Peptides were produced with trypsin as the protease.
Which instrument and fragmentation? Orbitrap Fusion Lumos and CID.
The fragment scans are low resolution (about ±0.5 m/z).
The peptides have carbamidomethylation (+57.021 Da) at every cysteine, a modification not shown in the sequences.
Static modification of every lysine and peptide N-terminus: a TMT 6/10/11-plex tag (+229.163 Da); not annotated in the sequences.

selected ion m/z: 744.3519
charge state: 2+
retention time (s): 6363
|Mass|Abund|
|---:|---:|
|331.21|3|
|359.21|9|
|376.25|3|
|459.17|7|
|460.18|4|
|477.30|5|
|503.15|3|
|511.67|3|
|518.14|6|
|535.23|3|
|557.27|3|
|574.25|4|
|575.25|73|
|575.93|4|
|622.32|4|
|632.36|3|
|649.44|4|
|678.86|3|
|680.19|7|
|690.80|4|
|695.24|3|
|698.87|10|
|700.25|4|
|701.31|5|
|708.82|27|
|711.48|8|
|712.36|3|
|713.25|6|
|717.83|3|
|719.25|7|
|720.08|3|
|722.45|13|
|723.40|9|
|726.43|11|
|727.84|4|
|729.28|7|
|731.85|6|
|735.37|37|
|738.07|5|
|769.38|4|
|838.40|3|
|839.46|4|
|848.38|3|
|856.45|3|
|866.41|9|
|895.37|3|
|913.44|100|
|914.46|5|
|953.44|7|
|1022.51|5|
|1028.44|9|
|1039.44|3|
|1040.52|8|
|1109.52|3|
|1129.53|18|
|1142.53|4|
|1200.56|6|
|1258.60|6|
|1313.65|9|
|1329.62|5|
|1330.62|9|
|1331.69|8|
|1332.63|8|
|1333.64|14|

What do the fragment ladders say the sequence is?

The 2+ precursor ion, m/z 744.3519, has neutral mass 1486.689 Da.

y ladder, read from the C-terminal end, beginning with water plus a proton (19.018):
y? 535.23: +516.21 = a gap (residues unknown)
y? 622.32: +87.09 = S
y? 769.38: +147.06 = F
y? 856.45: +87.07 = S
y? 913.44: +56.99 = G
y? 1028.44: +115.00 = D
y? 1129.53: +101.09 = T
Intact peptide (MH+) less the final y ion: 358.17 = E with the terminal +229.16

b ladder from the N-terminus, baseline proton = 1.007:
b1 359.21: +358.20 = E with the terminal +229.16
b3 575.25: +216.04 = a gap that may be D + T, or E + S (this step gives no order)
b4 632.36: +57.11 = G
b5 719.25: +86.89 = S
b6 866.41: +147.16 = F
b7 953.44: +87.03 = S
b8 1040.52: +87.08 = S
b9 1200.56: +160.04 = C(+57.02)
b10 1313.65: +113.09 = L/I
From the end of the b ladder to the whole peptide (MH+, less water): 156.04 = R

Spectrum assigned to ETDGSFSSCLR (calc. 1486.692 Da). The mass differences alone cannot distinguish L from I.

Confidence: 99%
Identified fragments: [(535.23, "y_4"), (622.32, "y_5 +S"), (769.38, "y_6 +F"), (856.45, "y_7 +S"), (913.44, "y_8 +G"), (1028.44, "y_9 +D"), (1129.53, "y_10 +T"), (359.21, "b_1 +E"), (575.25, "b_3 +TD"), (632.36, "b_4 +G"), (719.25, "b_5 +S"), (866.41, "b_6 +F"), (953.44, "b_7 +S"), (1040.52, "b_8 +S"), (1200.56, "b_9 +C"), (1313.65, "b_10 +L"), (839.46, "y_7-NH3"), (895.37, "y_8-H2O"), (557.27, "b_3-H2O"), (701.31, "b_5-H2O"), (848.38, "b_6-H2O"), (1022.51, "b_8-H2O"), (331.21, "a_1"), (735.37, "precursor-H2O(2+)"), (720.08, "b_5 13C"), (914.46, "y_8 13C")]